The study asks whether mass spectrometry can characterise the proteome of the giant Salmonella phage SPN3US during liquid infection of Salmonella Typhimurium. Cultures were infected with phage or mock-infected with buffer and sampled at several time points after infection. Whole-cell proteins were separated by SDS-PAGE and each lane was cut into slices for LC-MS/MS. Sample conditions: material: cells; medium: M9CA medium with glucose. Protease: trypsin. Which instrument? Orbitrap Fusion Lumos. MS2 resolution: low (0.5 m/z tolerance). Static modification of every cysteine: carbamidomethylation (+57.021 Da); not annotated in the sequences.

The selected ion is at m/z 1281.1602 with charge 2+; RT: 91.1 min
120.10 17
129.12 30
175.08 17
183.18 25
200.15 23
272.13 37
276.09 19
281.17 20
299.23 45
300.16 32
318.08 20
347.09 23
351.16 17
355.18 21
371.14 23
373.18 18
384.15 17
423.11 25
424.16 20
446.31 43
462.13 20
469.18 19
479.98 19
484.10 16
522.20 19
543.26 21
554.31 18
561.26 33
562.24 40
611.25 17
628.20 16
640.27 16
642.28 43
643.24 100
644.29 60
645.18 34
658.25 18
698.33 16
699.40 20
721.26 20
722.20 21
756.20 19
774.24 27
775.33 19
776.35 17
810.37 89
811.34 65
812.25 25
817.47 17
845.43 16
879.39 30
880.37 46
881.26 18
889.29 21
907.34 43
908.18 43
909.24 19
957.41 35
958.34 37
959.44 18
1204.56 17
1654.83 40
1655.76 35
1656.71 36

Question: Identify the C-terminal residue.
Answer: Arginine, R.

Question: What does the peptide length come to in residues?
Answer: Peptide length = 23 residues.

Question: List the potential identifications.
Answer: KAVFDCWPGPVTFVFPAPATTPR
Certainty: confident

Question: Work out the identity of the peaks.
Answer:
- 120.10: F immonium
- 175.08: y1
- 183.18: b2-NH3
- 200.15: b2
- 272.13: y2
- 281.17: b3-H2O
- 299.23: b3
- 355.18: y3-H2O
- 373.18: y3
- 446.31: b4
- 543.26: b5-H2O
- 561.26: b5
- 642.28: y6
- 721.26: b6
- 810.37: y8
- 879.39: a7
- 889.29: b7-H2O
- 907.34: b7
- 957.41: y9
- 1654.83: y16
- 1655.76: y16 iso1

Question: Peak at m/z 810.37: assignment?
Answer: The ion at m/z 810.37 is y8, corresponding to the last 8 residues (PAPATTPR), charge 1+.